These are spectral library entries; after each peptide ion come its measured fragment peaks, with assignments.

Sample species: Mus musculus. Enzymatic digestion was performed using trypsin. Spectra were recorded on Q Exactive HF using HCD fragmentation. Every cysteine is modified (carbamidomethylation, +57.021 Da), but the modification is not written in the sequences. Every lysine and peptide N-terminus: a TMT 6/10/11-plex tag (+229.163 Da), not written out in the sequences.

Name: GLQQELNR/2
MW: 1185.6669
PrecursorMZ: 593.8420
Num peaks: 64
157.072 10
158.093 32 y1-17
173.150 5
175.119 100 y1
186.153 10
188.160 13
197.129 5
212.103 13
213.353 20
213.359 30
221.096 5
228.134 11 internal LN
229.130 5 internal QQ-28
230.114 8 internal QE-28
230.171 85 whole tag
230.177 5
238.082 11
240.098 25 internal QE-18
240.929 9
241.082 12
242.150 15 internal LQ
248.181 56
248.187 5
254.125 4
255.109 21
257.124 8 internal QQ
258.109 12 internal QE
259.197 10 a1
264.671 8
272.136 33 y2-17
287.192 42 b1
289.162 12 y2
301.426 19
308.161 4
352.114 9
368.193 8
369.141 17
370.209 8 internal LQQ
371.192 7 internal QEL
372.281 39 a2
385.219 10 y3-17
386.167 4 internal QQE
400.276 73 b2
402.246 43 y3
417.302 15
500.340 18 a3
528.335 91 b3
531.288 11 y4
545.361 17
628.398 22 a4
656.393 58 b4
757.442 32 a5
768.409 11 b5-17
785.437 77 b5
787.405 11 y6
870.522 7 a6
898.518 8 b6
900.489 4 y7
957.515 14
1011.524 11
1014.533 10
1028.549 40
1029.548 54
1032.557 48
Match confidence: 99%

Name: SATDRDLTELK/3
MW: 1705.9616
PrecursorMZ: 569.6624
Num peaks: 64
136.076 6
173.150 5
175.119 7
175.156 4
176.160 7
186.153 11
188.160 12
197.129 6
201.124 6
203.103 7 internal TE-28
212.103 2
214.265 17
221.160 6
222.157 6
230.170 100 whole tag
230.176 6
231.098 6 internal TE
248.181 31
255.109 12
289.207 6 a1
301.427 8
317.202 14 b1
335.241 2
350.194 4
360.245 6 a2
370.136 4
376.276 56 y1
382.167 5
388.239 18 b2
402.232 6
433.298 4
438.225 12 b6^2
489.287 17 b3
489.360 42 y2
506.314 3
552.335 8 y7^2
595.814 5
600.393 7 y3-18
604.315 36 b4
618.403 25 y3
621.341 9
675.424 4
701.439 4 y4-18
718.394 4
719.451 27 y4
720.327 4
743.390 9 b5-17
774.925 5
775.427 7
776.929 9
815.409 4
832.535 11 y5
858.416 43 b6-17
947.559 5 y6
949.545 4
971.501 4 b7-17
1376.696 2
1379.705 5
1380.712 8
1390.715 7
1392.717 9
1394.717 5
1396.737 8
1398.731 11
Match confidence: 99%